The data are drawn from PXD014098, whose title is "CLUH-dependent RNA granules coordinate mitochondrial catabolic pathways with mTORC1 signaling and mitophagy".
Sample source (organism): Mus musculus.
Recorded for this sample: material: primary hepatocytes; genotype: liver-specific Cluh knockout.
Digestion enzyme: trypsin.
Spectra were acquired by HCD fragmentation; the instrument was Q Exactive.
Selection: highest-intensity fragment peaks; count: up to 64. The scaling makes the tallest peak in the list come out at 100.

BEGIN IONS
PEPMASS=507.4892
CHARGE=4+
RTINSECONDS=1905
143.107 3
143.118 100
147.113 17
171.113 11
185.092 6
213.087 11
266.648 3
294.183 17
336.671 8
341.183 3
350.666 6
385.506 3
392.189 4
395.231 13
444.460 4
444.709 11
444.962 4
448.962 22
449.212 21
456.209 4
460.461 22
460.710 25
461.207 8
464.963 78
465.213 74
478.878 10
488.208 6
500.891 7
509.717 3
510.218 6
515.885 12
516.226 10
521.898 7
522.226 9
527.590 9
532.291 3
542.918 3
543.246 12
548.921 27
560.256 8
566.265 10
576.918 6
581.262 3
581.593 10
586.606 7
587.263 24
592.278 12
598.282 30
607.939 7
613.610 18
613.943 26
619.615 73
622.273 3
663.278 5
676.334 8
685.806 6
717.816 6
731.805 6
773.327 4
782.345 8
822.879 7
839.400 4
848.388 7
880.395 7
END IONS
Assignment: GIPDGHRHM[Oxidation]NGYGSHTFK
Match probability: 99%
Modifications: oxidation on M9 | Elemental formula: C87H127N29O26S | Mass error: +2.4 ppm | Intensity explained: 52% | Bond coverage: 9 of 17 | Observed mass: 2025.928 Da | Residues whose order the peaks leave open: G1-I2, G5-N10, Y12-S14
Interpreted peaks:
y1 147.11
y2 294.18
y3 395.23
y4 532.29
y4 2+ 266.65
y7 839.40
y14 2+ 822.88
y14 3+ 548.92
y15 2+ 880.40
y15 3+ 587.26
y16 3+ 619.62
y16 4+ 464.96
b2 171.11
b10 2+ 566.27
y15-CH4SO 2+ 848.39
a2 143.12
y16 4+ M+1 465.21